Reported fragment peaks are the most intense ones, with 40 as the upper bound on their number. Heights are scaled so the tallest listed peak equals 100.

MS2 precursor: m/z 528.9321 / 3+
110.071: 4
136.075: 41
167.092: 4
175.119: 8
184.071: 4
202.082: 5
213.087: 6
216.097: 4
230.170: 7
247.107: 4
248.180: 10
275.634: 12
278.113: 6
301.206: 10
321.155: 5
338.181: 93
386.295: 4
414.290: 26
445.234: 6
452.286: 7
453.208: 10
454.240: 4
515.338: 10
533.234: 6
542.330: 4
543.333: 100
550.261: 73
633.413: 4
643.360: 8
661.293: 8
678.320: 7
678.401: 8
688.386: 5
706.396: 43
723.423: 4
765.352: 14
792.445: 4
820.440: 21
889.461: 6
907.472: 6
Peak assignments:
175.12 y1 +R
338.18 y2 +Y
453.21 y3 +D
550.26 y4 +P
275.63 y4^2+
678.32 y5 +Q
765.35 y6 +S
301.21 b1 +[+229.1629]-A
414.29 b2 +L
543.33 b3 +E
706.40 b4 +Y
820.44 b5 +N
907.47 b6 +S
321.16 y2-NH3
533.23 y4-NH3
661.29 y5-NH3
688.39 b4-H2O
889.46 b6-H2O
386.30 a2
515.34 a3
678.40 a4
792.45 a5
184.07 int(NS-H2O)
202.08 int(NS)
213.09 int(PD)
216.10 int(SQ)
278.11 int(YN)
136.08 Y immonium
230.17 tag ion
Best candidate: [+229.1629]-ALEYNSQPDYR
Est. probability: 99%
Other candidates: -
Modifications: a TMT 6/10/11-plex tag on the N-terminus; Chemical formula: C67[13C]4H106N17[15N]O23; Calculated monoisotopic mass: 1583.7783 Da; Matched intensity: 90%; Bond coverage: 10 of 10; Source protein: Ketol-acid reductoisomerase, mitochondrial (CTHT_0051680, G0SDG3); Protein positions: 364-374; Measured neutral mass: 1583.774 Da; Order not fixed by the main ion series: none

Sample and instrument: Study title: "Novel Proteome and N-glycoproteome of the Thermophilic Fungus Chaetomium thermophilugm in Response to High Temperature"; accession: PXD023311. The sample material stems from Thermochaetoides thermophila. The sample: strain: CGMCC 3.17990; material: mycelium; medium: CCM medium; time: 3 days growth; temperature: 30, 50 and 55 °C mixed in one TMT set; fraction: 9. Proteins were proteolysed with trypsin. Precursors were fragmented using HCD; instrument: Q Exactive Plus.